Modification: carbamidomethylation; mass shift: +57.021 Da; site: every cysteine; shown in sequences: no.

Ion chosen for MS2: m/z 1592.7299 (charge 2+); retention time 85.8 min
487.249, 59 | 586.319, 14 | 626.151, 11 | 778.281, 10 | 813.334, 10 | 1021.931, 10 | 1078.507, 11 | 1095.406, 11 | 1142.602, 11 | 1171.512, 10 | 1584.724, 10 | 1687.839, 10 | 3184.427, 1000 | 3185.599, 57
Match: DGSTTDSNGQMQYLLESNTWIEQVPNEK
ID confidence: 60%
Peak identities: 3184.427 -> parent, 487.249 -> y4, 586.319 -> y5, 1142.602 -> y9, 778.281 -> b8

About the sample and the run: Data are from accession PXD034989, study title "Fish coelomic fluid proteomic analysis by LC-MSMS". The peptides result from digestion with trypsin. The data come from timsTOF Pro.